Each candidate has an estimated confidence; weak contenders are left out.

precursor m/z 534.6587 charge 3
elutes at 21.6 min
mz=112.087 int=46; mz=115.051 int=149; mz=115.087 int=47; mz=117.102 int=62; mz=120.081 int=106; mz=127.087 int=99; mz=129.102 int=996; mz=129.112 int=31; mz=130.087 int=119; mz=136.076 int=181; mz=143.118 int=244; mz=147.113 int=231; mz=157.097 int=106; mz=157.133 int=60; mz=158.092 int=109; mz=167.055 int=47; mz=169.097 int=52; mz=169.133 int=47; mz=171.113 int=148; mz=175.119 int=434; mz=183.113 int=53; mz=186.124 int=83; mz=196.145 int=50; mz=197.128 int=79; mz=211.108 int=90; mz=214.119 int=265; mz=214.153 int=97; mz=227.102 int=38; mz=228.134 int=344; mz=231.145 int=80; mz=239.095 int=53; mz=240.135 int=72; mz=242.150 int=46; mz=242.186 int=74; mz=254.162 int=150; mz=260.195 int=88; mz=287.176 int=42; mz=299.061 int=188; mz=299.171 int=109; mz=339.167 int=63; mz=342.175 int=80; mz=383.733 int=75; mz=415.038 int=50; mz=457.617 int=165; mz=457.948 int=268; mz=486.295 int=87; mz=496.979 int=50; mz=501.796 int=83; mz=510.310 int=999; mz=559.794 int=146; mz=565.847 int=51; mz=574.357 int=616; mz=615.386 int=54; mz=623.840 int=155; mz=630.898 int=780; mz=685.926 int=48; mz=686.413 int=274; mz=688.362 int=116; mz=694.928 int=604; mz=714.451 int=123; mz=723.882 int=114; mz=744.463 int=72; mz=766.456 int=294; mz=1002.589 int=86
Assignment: (+43.01)-AVQLKPRPPQGLVR [near certain]
Error: +1.1 ppm | Protein match: Mannosyl-oligosaccharide glucosidase (MOGS, Q13724) | Position in protein: 661-674 | Organism: Homo sapiens | Stretches of unproven order: P6-R7, P8-V13
Peaks accounted for:
mz=112.087 int=46 [R-NH3 immonium]; mz=115.051 int=149 [b1]; mz=115.087 int=47 [none]; mz=117.102 int=62 [none]; mz=120.081 int=106 [none]; mz=127.087 int=99 [none]; mz=129.102 int=996 [none]; mz=129.112 int=31 [R immonium]; mz=130.087 int=119 [none]; mz=136.076 int=181 [none]; mz=143.118 int=244 [internal GL-CO]; mz=147.113 int=231 [none]; mz=157.097 int=106 [none]; mz=157.133 int=60 [none]; mz=158.092 int=109 [y1-NH3]; mz=167.055 int=47 [none]; mz=169.097 int=52 [none]; mz=169.133 int=47 [none]; mz=171.113 int=148 [internal GL]; mz=175.119 int=434 [y1]; mz=183.113 int=53 [none]; mz=186.124 int=83 [a2]; mz=196.145 int=50 [none]; mz=197.128 int=79 [none]; mz=211.108 int=90 [none]; mz=214.119 int=265 [b2]; mz=214.153 int=97 [internal QL-CO]; mz=227.102 int=38 [none]; mz=228.134 int=344 [internal VQ]; mz=231.145 int=80 [none]; mz=239.095 int=53 [none]; mz=240.135 int=72 [none]; mz=242.150 int=46 [internal QL]; mz=242.186 int=74 [internal LK]; mz=254.162 int=150 [internal PR]; mz=260.195 int=88 [none]; mz=287.176 int=42 [none]; mz=299.061 int=188 [none]; mz=299.171 int=109 [internal QGL]; mz=339.167 int=63 [none]; mz=342.175 int=80 [b3]; mz=383.733 int=75 [y7++]; mz=415.038 int=50 [none]; mz=457.617 int=165 [none]; mz=457.948 int=268 [none]; mz=486.295 int=87 [none]; mz=496.979 int=50 [none]; mz=501.796 int=83 [y9-NH3++]; mz=510.310 int=999 [y9++]; mz=559.794 int=146 [none]; mz=565.847 int=51 [y10-NH3++]; mz=574.357 int=616 [y10++]; mz=615.386 int=54 [none]; mz=623.840 int=155 [none]; mz=630.898 int=780 [y11++]; mz=685.926 int=48 [none]; mz=686.413 int=274 [y12-NH3++]; mz=688.362 int=116 [none]; mz=694.928 int=604 [y12++]; mz=714.451 int=123 [none]; mz=723.882 int=114 [none]; mz=744.463 int=72 [y13++]; mz=766.456 int=294 [y7]; mz=1002.589 int=86 [y9-NH3]

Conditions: The sample originates from Homo sapiens. Conditions of this sample: material: lung tissue; clinical group: lung squamous cell carcinoma tumor; method: label-free LC-MS/MS, Q Exactive, basic reversed-phase fractionation; fraction: bRPLC fraction 02. Protease: trypsin. Fragmentation mode: HCD.